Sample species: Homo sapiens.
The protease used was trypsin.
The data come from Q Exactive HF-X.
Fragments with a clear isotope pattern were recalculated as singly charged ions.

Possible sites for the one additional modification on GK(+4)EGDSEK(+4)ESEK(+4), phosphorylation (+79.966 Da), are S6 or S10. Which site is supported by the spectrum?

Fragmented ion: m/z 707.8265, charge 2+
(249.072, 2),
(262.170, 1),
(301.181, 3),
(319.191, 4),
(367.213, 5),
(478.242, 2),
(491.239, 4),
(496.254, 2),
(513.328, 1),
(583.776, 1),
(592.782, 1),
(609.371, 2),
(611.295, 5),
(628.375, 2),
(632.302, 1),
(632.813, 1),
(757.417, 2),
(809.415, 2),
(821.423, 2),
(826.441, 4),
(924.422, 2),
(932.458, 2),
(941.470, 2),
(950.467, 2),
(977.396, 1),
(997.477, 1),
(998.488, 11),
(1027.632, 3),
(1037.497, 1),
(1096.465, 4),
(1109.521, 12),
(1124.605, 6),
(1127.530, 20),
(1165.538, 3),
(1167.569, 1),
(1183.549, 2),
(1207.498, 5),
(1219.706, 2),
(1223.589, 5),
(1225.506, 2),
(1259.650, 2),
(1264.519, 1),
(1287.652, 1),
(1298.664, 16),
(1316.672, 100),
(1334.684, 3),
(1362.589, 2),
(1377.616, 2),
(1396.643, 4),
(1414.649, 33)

A modification at S6 accounts for y3 at 367.213, y4 at 496.254 and y5 at 628.375, whereas one at S10 does not. The modification is on S6: GK(+4)EGDS(ph)EK(+4)ESEK(+4).

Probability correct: 0.99
Identified fragments: [(367.213, "y3 +SEK(+4)"), (496.254, "y4 +E"), (628.375, "y5 +K(+4)"), (757.417, "y6 +E"), (924.422, "y7 +S(ph)"), (1096.465, "y9 +GD"), (1225.506, "y10 +E"), (319.191, "b3 +GK(+4)E"), (491.239, "b5 +GD"), (1264.519, "b11"), (262.170, "y2-H2O"), (478.242, "y4-H2O"), (826.441, "y7-H3PO4"), (941.470, "y8-H3PO4"), (998.488, "y9-H3PO4"), (1127.530, "y10-H3PO4"), (1207.498, "y10-H2O"), (1259.650, "y11-H3PO4"), (301.181, "b3-H2O"), (821.423, "b8-H3PO4"), (950.467, "b9-H3PO4"), (1037.497, "b10-H3PO4"), (583.776, "b11-H3PO4²⁺"), (1414.649, "prec")]